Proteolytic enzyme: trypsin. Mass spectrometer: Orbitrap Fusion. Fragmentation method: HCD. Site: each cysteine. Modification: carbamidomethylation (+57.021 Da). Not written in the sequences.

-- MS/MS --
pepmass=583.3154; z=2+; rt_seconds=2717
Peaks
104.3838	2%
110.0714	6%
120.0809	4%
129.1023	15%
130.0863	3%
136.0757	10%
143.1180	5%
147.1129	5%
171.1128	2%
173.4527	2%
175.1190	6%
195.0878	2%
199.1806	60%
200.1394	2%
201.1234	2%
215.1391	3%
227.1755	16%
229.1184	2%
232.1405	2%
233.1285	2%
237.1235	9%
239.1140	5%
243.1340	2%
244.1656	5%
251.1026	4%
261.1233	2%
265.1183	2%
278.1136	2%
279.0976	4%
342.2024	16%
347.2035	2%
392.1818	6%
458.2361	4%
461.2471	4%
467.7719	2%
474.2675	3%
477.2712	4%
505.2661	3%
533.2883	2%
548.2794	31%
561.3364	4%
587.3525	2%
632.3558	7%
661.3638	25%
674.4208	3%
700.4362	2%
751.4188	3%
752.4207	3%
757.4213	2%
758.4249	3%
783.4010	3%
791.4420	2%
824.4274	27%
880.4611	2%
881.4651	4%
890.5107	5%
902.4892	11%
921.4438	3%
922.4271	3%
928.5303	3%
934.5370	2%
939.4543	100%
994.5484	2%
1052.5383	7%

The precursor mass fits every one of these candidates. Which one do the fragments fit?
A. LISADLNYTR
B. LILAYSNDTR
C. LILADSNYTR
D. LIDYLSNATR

Candidate D: LIDYLSNATR.

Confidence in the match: secure, 99%
Peak labels: immonium Y 136.0757; y(1) 175.1190; a(2) 199.1806; int LS 201.1234; b(2) 227.1755; int ID 229.1184; int DY-CO 251.1026; int DY 279.0976; b(3) 342.2024; y(3) 347.2035; int IDY 392.1818; y(4) 461.2471; a(4) 477.2712; b(4) 505.2661; y(5) 548.2794; y(6) 661.3638; y(7) 824.4274; y(8)-H2O 921.4438; y(8)-NH3 922.4271; y(8) 939.4543; y(9) 1052.5383